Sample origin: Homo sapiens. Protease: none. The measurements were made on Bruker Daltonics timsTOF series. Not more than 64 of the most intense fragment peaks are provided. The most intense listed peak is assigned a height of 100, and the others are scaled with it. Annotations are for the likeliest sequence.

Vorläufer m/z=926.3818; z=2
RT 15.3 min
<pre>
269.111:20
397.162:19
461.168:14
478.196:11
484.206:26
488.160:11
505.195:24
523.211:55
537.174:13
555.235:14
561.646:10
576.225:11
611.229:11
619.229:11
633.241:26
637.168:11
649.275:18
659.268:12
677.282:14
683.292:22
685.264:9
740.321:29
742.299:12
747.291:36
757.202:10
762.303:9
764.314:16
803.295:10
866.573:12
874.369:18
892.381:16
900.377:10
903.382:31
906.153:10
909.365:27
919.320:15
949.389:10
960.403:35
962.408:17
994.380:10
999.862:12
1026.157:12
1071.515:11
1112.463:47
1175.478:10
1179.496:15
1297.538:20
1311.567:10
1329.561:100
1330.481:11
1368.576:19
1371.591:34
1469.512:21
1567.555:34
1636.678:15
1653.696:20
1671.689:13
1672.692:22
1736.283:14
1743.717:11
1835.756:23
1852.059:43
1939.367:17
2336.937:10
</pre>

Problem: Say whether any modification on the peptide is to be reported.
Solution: No, none.

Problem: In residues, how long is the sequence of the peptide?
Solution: Residue count: 18.

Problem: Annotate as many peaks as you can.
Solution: 269.111 -> y2; 397.162 -> y3; 484.206 -> y4; 555.235 -> y5; 683.292 -> y6; 740.321 -> y7; 903.382 -> y8; 960.403 -> y9; 1175.478 -> y11; 1329.561 -> y13; 523.211 -> b5; 677.282 -> b7; 764.314 -> b8; 892.381 -> b9; 949.389 -> b10; 1112.463 -> b11; 1297.538 -> b13; 1368.576 -> b14; 1311.567 -> y13-18; 505.195 -> b5-18; 659.268 -> b7-18; 747.291 -> b8-17; 874.369 -> b9-18; 1653.696 -> b17-17

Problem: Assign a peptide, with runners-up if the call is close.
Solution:
#1 STYGNPGSQGYGQASQSY 0.99

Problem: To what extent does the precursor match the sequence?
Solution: The deviation from the calculated m/z of 926.3926 is -11.7 ppm.

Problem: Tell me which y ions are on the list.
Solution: y2, y3, y4, y5, y6, y7, y8, y9, y11 and y13.